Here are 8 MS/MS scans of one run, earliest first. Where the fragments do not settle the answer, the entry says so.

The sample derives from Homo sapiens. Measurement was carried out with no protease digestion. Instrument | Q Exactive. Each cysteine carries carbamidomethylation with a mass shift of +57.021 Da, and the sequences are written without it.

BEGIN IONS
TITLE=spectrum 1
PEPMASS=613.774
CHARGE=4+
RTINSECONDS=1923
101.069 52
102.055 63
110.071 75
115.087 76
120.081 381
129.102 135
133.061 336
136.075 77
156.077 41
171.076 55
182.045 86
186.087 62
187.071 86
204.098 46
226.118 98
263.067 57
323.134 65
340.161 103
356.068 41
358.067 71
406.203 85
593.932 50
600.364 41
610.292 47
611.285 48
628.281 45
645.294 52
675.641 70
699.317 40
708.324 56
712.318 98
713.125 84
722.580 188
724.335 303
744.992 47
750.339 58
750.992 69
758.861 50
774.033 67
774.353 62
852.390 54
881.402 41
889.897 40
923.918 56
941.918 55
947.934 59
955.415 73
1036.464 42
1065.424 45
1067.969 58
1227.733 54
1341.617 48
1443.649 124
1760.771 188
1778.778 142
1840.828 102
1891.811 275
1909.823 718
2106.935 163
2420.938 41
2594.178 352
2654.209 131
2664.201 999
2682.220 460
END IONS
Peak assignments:
mz,ion
1909.823,b16
133.061,y1
1891.811,b16-H2O
1760.771,b15-H2O
1778.778,b15
340.161,internal-PQN
712.318,b18^3
187.071,y2-NH3
110.071,Imm-H
955.415,b16^2
102.055,Imm-E
186.087,y2-H2O
1067.969,b18^2
750.339,b19^3
263.067,b2
101.069,Imm-Q
204.098,y2
1065.424,b9
889.897,b15^2
Top hit: DM(ox)SSDLERDHRPHVSMPQNAN (90%)
Cleavages seen: 7 of 20
Measured neutral mass: 2451.067 Da

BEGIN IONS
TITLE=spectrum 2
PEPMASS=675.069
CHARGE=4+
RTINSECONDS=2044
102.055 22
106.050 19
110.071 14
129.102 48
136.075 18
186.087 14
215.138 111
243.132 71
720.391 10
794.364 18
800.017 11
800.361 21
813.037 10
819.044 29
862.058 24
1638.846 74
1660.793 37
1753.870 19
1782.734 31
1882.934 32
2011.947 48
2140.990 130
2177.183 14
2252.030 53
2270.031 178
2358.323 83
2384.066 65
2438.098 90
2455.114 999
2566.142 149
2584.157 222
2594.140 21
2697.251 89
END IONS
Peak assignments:
mz,ion
2455.114,y21
2584.157,y22
2270.031,y19
2566.142,y22-H2O
2140.990,y18
215.138,a2
2438.098,y21-NH3
2697.251,parent
1638.846,y14
243.132,b2
2252.030,y19-H2O
2011.947,y17
819.044,y21^3
862.058,y22^3
102.055,Imm-E
1753.870,y15
794.364,b20^3
186.087,internal-GQ
Top hit: LEGQEEEEDNRDSSMKLSFRARA (90%)
Cleavages seen: 8 of 22
Measured neutral mass: 2696.247 Da

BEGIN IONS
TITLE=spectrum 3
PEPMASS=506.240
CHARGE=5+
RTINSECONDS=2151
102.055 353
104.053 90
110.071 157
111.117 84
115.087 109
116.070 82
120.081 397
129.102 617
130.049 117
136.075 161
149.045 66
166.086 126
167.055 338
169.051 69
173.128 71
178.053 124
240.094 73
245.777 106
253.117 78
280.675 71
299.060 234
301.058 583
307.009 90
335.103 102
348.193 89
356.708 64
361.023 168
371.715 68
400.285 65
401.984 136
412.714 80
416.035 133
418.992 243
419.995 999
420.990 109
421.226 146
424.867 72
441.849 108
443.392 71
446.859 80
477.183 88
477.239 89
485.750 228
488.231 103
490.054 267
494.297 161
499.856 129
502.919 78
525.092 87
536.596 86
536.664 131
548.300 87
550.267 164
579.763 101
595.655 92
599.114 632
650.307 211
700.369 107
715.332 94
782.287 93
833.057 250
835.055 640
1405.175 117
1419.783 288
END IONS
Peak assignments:
mz,ion
120.081,Imm-F
102.055,Imm-E
485.750,b8^2
650.307,y11^2
550.267,b9^2
494.297,y4
421.226,b7^2
166.086,y1
104.053,Imm-M
477.239,b8-NH3^2
348.193,y3-H2O
412.714,b7-NH3^2
253.117,y2
356.708,b6^2
Top hit: KRLEGQEEEEDNRDSSMKLSF (90%)
Cleavages seen: 8 of 20
Measured neutral mass: 2526.164 Da

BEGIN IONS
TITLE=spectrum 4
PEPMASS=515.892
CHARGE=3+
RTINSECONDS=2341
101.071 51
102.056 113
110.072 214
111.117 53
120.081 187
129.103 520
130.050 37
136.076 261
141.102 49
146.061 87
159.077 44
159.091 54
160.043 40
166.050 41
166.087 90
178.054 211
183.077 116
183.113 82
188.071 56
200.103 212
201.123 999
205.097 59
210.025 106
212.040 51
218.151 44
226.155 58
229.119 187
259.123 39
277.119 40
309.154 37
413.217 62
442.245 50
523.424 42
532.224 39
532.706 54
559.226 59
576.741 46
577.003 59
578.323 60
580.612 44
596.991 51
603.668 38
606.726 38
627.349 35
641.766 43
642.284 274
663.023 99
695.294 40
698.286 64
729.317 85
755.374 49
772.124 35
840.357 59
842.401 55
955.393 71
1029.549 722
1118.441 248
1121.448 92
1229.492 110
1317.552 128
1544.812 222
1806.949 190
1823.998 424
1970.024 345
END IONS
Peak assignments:
mz,ion
201.123,a2
136.076,Imm-Y
110.072,Imm-H
229.119,b2
120.081,Imm-F
1317.552,y11
102.056,Imm-E
1229.492,y10-NH3
166.087,y1
955.393,y8
698.286,y5
840.357,y7
101.071,Imm-Q
277.119,y2-H2O
Top hit: DLAQYDAAHHEEF (99%)
Cleavages seen: 5 of 12
Measured neutral mass: 1544.654 Da

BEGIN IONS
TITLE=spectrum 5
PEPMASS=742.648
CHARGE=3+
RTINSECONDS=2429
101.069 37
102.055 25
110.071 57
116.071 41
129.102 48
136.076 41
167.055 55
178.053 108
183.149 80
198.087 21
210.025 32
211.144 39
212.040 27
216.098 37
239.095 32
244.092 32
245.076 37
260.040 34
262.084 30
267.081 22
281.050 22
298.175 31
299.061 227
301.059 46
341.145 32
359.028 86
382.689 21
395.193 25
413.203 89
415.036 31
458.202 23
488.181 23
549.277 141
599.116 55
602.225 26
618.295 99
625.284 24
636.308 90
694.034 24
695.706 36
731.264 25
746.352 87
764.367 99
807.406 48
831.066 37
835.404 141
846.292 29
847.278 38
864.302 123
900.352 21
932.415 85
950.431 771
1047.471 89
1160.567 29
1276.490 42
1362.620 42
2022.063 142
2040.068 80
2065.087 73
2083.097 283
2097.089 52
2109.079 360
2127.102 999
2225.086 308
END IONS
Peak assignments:
mz,ion
950.431,b9
549.277,b5
835.404,b8
864.302,y7
618.295,b6-H2O
764.367,b7
636.308,b6
413.203,internal-DPLS
746.352,b7-H2O
932.415,b9-H2O
807.406,a8
1276.490,y11
1362.620,b13
847.278,y7-NH3
101.069,Imm-Q
245.076,y2-H2O
341.145,internal-PDQ
298.175,internal-PLS
846.292,y7-H2O
1160.567,b11
602.225,internal-PDQM(ox)N
102.055,Imm-E
731.264,internal-PDQM(ox)NE
625.284,internal-PLSDPD
488.181,internal-PDQM(ox)
382.689,b7^2
Top hit: RSFSASQADPLSDPDQM(ox)NED (90%)
Cleavages seen: 7 of 19
Measured neutral mass: 2224.922 Da

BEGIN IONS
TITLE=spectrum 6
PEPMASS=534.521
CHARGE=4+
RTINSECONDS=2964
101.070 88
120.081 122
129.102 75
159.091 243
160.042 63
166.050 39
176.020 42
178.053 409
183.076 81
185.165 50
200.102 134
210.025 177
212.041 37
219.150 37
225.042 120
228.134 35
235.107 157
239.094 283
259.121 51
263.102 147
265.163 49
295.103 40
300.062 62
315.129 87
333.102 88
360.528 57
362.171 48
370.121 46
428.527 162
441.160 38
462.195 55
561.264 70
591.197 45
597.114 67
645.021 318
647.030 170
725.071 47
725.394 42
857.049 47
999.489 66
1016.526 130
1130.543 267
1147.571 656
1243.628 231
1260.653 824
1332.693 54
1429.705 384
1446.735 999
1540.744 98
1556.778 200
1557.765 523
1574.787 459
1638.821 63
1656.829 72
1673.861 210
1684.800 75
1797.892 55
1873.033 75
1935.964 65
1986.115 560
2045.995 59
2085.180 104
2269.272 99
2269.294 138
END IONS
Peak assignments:
mz,ion
1446.735,y11
1260.653,y10
1147.571,y9
1557.765,y12-NH3
1574.787,y12
1429.705,y11-NH3
1130.543,y9-NH3
159.091,Imm-W
1243.628,y10-NH3
1673.861,y13
1556.778,y12-H2O
235.107,internal-DF-CO
263.102,internal-DF
200.102,b2
1016.526,y8
120.081,Imm-F
101.070,Imm-Q
315.129,b3
183.076,b2-NH3
1656.829,y13-NH3
561.264,b5
1935.964,y15
2045.995,y16-H2O
462.195,b4
362.171,internal-DFV
228.134,internal-VQ
Top hit: AQDFVQWLMNTKRNRNN (99%)
Cleavages seen: 8 of 16
Measured neutral mass: 2134.055 Da

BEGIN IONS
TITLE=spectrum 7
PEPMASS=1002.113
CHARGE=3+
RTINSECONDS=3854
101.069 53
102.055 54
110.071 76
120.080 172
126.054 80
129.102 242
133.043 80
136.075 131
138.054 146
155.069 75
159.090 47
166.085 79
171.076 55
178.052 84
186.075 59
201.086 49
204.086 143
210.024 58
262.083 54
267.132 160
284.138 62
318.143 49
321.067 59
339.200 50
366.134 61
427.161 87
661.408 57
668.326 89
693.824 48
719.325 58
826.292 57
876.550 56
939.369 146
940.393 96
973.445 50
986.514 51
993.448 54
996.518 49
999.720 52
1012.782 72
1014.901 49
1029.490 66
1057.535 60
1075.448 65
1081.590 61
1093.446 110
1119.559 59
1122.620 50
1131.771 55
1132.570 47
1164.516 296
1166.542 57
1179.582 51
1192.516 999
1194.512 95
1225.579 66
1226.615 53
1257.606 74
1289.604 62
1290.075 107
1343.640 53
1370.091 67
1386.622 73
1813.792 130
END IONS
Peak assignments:
mz,ion
1192.516,b10
1164.516,a10
120.080,Imm-F
267.132,y2
939.369,b7
1093.446,b9
668.326,internal-PLQEAE
427.161,y3
133.043,a1
166.085,y1
1075.448,b9-H2O
321.067,b2
719.325,internal-PWCFK
826.292,b6
102.055,Imm-E
101.069,Imm-Q
339.200,internal-PLQ
159.090,Imm-W
Top hit: CCFDSRIPGVPWCFKPLQEAECTF (90%)
Cleavages seen: 8 of 23
Measured neutral mass: 3003.317 Da

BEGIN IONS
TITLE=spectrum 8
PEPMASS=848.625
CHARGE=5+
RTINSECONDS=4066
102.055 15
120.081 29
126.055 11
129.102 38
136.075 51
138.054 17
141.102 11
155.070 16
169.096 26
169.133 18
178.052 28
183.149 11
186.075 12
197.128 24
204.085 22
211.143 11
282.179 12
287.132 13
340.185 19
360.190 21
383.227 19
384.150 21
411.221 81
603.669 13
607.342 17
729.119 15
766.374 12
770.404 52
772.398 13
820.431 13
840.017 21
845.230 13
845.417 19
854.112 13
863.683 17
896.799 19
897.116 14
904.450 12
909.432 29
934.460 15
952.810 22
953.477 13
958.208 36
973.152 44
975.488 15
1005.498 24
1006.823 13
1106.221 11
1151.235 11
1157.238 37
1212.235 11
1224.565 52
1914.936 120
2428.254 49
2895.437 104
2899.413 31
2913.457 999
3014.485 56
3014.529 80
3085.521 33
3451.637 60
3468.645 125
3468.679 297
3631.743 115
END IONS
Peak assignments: -
Top hit: not identified
Measured neutral mass: 4238.089 Da